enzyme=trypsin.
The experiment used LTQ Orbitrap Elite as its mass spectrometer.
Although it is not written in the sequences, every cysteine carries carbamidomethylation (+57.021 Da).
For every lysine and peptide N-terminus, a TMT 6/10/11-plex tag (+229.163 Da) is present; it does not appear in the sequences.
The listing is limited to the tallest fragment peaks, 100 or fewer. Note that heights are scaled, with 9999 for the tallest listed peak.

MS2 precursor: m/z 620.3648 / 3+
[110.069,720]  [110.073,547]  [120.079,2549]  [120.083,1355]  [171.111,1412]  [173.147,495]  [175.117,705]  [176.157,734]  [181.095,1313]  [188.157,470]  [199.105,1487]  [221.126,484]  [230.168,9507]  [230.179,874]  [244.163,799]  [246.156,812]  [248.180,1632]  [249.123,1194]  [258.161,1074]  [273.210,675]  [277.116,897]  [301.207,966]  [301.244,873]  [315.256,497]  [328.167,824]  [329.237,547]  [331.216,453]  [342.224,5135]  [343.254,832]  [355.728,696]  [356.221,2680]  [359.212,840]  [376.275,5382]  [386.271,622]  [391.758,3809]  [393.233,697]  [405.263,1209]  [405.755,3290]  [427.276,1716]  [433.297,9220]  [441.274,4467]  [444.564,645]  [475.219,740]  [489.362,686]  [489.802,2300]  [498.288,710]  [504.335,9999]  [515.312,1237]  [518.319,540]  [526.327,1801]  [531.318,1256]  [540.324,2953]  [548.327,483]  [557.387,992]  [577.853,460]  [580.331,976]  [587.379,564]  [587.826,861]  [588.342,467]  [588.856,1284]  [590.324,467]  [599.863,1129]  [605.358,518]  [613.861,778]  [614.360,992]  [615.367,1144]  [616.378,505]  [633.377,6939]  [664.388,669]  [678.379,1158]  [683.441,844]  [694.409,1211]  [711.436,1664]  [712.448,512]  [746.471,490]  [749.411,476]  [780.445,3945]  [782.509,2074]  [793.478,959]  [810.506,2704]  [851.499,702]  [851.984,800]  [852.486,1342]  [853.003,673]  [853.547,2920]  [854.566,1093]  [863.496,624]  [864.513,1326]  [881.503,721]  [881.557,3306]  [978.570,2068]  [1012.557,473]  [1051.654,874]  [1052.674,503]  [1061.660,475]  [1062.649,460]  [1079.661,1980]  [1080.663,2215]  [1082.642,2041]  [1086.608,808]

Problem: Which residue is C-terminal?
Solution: Lysine (K)

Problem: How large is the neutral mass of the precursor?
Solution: 1858.073 Da, which is the difference m/z − 1.00728 multiplied by 3.

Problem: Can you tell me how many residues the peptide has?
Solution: Residue count: 13.

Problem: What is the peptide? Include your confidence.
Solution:
#1 REPVVAPTFEAGK (almost certain)

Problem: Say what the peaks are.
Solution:
- 376.275: y1
- 433.297: y2
- 504.335: y3
- 633.377: y4
- 780.445: y5
- 386.271: b1
- 515.312: b2
- 258.161: b2 2+
- 711.436: b4
- 356.221: b4 2+
- 810.506: b5
- 405.755: b5 2+
- 441.274: b6 2+
- 489.802: b7 2+
- 540.324: b8 2+
- 613.861: b9 2+
- 678.379: b10 2+
- 615.367: y4-H2O
- 498.288: b2-NH3
- 694.409: b4-NH3
- 793.478: b5-NH3
- 864.513: b6-NH3
- 531.318: b8-H2O 2+
- 683.441: a4
- 782.509: a5
- 614.360: precursor-H2O 3+
- 249.123: int TF
- 277.116: int FE
- 475.219: int PTFE
- 120.079: imm(F)

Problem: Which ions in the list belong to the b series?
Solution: b1, b2, b4, b5, b6, b7, b8, b9 and b10.

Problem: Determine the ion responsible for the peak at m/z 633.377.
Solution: That peak, m/z 633.377, is y4: the last 4 residues (EAGK), charge 1+.